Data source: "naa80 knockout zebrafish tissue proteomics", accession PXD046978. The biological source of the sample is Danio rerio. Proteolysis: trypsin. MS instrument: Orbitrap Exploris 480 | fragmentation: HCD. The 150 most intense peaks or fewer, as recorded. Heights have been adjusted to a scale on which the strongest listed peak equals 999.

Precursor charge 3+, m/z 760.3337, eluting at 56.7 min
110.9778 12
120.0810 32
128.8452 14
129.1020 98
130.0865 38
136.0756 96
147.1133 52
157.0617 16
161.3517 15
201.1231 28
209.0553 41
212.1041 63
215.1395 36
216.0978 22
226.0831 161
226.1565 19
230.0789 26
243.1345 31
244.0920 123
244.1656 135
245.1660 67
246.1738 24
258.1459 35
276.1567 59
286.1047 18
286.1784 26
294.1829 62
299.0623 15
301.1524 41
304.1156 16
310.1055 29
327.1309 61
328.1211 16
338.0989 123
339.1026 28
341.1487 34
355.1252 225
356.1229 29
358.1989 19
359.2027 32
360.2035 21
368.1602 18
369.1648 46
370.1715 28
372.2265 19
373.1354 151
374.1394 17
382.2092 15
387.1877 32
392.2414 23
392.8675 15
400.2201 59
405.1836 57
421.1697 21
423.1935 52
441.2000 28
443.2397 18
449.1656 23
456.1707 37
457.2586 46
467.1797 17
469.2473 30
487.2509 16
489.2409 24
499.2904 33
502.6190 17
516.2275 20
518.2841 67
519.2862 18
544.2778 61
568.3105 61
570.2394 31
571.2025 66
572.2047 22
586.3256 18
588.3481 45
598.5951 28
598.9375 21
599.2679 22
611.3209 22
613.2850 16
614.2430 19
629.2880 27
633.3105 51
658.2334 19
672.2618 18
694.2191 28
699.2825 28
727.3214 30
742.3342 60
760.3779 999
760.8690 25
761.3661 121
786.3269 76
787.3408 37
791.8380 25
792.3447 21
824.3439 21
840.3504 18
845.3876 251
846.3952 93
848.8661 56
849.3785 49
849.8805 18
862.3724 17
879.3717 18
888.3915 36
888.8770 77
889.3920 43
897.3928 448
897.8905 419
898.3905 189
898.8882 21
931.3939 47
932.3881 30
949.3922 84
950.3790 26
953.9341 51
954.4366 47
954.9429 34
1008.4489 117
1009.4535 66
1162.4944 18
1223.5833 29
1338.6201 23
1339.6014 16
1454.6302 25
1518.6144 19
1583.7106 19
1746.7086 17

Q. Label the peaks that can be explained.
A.
147.1133,y1 +K
276.1567,y2 +E
518.2841,y4 +LE
633.3105,y5 +D
845.3876,y7 +PD
423.1935,y7²⁺
1008.4489,y8 +Y
1223.5833,y10 +SK
1338.6201,y11 +D
727.3214,y12²⁺ +D
791.8380,y13²⁺ +E
848.8661,y14²⁺ +N
897.3928,y15²⁺ +P
953.9341,y16²⁺ +L
244.0920,b2 +EN
373.1354,b3 +E
129.1020,y1-H2O
130.0865,y1-NH3
258.1459,y2-H2O
387.1877,y3-H2O
840.3504,y14-NH3²⁺
888.3915,y15-H2O²⁺
888.8770,y15-NH3²⁺
226.0831,b2-H2O
355.1252,b3-H2O
216.0978,a2
212.1041,PN internal
215.1395,EL-CO internal
243.1345,EL internal
341.1487,PNE internal
441.2000,PDDL internal
456.1707,PNED internal
570.2394,PDDLE internal
571.2025,PNEDD internal
658.2334,PNEDDS internal
699.2825,PDDLEE internal
136.0756,imm(Y)
374.1394,b3 M+1
519.2862,y4 M+1
572.2047,PNEDD internal M+1
792.3447,y13²⁺ M+1
846.3952,y7 M+1
897.8905,y15²⁺ M+1
898.3905,y15²⁺ M+2
898.8882,y15²⁺ M+3
954.4366,y16²⁺ M+1
954.9429,y16²⁺ M+2
1009.4535,y8 M+1

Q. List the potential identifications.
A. ENELPNEDDSKYPDDLEEK - confident

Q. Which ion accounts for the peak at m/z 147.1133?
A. Ion: y1. m/z: 147.1133. Corresponds to the last residue (K), charge 1+.